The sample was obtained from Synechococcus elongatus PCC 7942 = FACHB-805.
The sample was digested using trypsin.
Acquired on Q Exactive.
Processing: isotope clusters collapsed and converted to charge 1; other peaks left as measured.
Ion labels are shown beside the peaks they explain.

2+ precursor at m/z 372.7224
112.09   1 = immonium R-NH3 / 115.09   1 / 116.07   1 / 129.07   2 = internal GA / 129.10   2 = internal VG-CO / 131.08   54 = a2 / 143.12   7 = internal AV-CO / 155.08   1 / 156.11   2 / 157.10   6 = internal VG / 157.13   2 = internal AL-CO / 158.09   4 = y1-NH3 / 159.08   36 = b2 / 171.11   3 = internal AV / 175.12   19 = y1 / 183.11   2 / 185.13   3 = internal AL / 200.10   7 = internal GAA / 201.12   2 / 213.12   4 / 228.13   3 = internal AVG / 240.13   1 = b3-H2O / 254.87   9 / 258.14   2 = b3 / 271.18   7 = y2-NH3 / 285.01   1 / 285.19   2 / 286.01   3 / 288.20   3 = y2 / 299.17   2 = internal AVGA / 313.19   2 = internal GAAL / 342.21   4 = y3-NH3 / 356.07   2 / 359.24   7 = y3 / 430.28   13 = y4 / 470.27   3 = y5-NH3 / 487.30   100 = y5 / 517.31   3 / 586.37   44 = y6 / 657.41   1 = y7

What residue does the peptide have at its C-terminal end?
R = arginine.

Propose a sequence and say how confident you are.
SAVGAALR
Match confidence: secure
Close rivals: none found

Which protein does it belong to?
Pilin polypeptide PilA-like (Synpcc7942_0049, Q31S88), residues 64 to 71; it is shared, with other genes numbering 2.

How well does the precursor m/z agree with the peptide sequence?
Using the theoretical m/z of 372.7218, one obtains an error of +1.7 ppm.